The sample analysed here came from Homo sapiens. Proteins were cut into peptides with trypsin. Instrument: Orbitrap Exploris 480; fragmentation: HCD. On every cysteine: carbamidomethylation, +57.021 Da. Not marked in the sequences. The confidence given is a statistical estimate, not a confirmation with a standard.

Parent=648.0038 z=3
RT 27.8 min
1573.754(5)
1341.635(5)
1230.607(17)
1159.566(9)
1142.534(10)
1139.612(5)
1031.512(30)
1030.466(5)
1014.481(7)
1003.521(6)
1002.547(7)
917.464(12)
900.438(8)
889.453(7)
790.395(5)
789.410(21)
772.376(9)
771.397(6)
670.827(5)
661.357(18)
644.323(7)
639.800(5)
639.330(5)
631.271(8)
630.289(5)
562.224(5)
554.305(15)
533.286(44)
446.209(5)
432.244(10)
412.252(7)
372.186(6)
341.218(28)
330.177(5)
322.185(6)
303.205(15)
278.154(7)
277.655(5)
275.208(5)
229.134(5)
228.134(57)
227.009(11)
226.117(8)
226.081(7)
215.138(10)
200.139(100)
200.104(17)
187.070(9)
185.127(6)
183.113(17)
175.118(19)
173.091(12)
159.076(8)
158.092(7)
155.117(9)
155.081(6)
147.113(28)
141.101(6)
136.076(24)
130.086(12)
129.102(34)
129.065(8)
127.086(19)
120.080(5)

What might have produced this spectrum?
NLIATAQAQNQQQTEGVK - secure, 99%

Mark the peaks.
* 129.102 = y1-H2O
* 130.086 = y1-NH3
* 147.113 = y1
* 155.081 = int(AT-H2O)
* 159.076 = int(EG-CO)
* 173.091 = int(AT)
* 185.127 = int(IA)
* 187.070 = int(EG)
* 200.104 = int(AQ)
* 200.139 = a2
* 228.134 = b2
* 303.205 = y3
* 341.218 = b3
* 372.186 = int(ATAQ)
* 412.252 = b4
* 432.244 = y4
* 533.286 = y5
* 644.323 = y6-NH3
* 661.357 = y6
* 670.827 = y12-H2O 2+
* 771.397 = y7-H2O
* 772.376 = y7-NH3
* 789.410 = y7
* 900.438 = y8-NH3
* 917.464 = y8
* 1014.481 = y9-NH3
* 1031.512 = y9
* 1142.534 = y10-NH3
* 1159.566 = y10
* 1230.607 = y11
* 1341.635 = y12-NH3